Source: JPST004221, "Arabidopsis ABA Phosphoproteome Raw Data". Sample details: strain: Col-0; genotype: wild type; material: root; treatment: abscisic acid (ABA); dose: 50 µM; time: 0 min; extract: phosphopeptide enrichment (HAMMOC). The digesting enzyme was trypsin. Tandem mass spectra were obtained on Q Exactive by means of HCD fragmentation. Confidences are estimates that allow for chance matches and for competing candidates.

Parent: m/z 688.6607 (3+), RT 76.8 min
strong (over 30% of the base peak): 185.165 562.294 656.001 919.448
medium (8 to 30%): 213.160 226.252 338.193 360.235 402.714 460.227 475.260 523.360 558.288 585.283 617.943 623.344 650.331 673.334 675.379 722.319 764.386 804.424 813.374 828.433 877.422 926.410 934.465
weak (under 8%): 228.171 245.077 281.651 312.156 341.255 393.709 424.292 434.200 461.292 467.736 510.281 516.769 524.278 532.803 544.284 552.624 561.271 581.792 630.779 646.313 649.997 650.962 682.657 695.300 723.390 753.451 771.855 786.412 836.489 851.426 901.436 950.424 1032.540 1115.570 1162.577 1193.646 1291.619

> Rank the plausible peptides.
1) LVKT[+79.9663]VTET[+79.9663]IDEISDGRK (99%)

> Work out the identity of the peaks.
a2 185.165 | b2 213.160 | VK internal 228.171 | DE internal 245.077 | y5 2+ 281.651 | y6 2+ 338.193 | b3 341.255 | y3 360.235 | y7-H2O 2+ 393.709 | y7 2+ 402.714 | b4-H3PO4 424.292 | y8 2+ 460.227 | b8-H3PO4 2+ 467.736 | y4 475.260 | y9 2+ 516.769 | b5-H3PO4 523.360 | b9-H3PO4 2+ 524.278 | y5-H2O 544.284 | y10-H3PO4 2+ 558.288 | y5 562.294 | b10-H3PO4 2+ 581.792 | y15 3+ 617.943 | b10 2+ 630.779 | b11-H3PO4 2+ 646.313 | y16 3+ 650.962 | precursor-H3PO4 3+ 656.001 | y12-H3PO4 2+ 673.334 | y6 675.379 | precursor-H2O 3+ 682.657 | b11 2+ 695.300 | y12 2+ 722.319 | b7-H3PO4 753.451 | y13 2+ 771.855 | y7-H2O 786.412 | y7 804.424 | y14-H3PO4 2+ 813.374 | b7 851.426 | y15-H3PO4 2+ 877.422 | y8-H2O 901.436 | y8 919.448 | y15 2+ 926.410 | b8-H3PO4 934.465 | b16-H2O 2+ 950.424 | y9 1032.540 | y10-H3PO4 1115.570 | b10-H3PO4 1162.577 | b11-H3PO4 1291.619